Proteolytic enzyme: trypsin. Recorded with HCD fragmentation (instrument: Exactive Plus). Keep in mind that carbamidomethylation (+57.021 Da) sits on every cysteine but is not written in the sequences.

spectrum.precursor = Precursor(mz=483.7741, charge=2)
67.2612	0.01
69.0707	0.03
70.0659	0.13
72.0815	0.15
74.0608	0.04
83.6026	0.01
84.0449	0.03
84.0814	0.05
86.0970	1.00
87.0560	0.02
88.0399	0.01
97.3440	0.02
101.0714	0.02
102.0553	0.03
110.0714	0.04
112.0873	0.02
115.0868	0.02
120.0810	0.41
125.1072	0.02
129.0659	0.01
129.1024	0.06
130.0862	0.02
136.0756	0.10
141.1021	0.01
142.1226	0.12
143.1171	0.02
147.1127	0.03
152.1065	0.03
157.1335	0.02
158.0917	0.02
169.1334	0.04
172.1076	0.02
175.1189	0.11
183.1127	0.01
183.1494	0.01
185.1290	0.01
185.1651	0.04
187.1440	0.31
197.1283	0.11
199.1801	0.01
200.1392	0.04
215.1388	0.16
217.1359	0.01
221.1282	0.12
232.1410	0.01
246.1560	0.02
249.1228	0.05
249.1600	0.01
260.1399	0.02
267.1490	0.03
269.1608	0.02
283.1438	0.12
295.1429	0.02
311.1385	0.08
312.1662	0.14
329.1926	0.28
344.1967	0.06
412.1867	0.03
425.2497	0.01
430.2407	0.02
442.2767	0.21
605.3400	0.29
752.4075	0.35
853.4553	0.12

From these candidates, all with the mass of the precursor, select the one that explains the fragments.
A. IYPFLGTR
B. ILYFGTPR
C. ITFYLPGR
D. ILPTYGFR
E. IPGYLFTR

C
Number of matched b and y ions: 2 for A, 3 for B, 8 for C, 2 for D and 2 for E.

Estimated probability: 99%
Matched peaks: 175.1189 y1, 232.1410 y2, 329.1926 y3, 442.2767 y4, 605.3400 y5, 752.4075 y6, 853.4553 y7, 215.1388 b2, 158.0917 y1-NH3, 312.1662 y3-NH3, 425.2497 y4-NH3, 197.1283 b2-H2O, 344.1967 b3-H2O, 187.1440 a2, 221.1282 TF-CO internal, 249.1228 TF internal, 283.1438 FY-CO internal, 311.1385 FY internal, 412.1867 TFY internal, 70.0659 P immonium, 74.0608 T immonium, 86.0970 L/I immonium, 112.0873 R-NH3 immonium, 120.0810 F immonium, 136.0756 Y immonium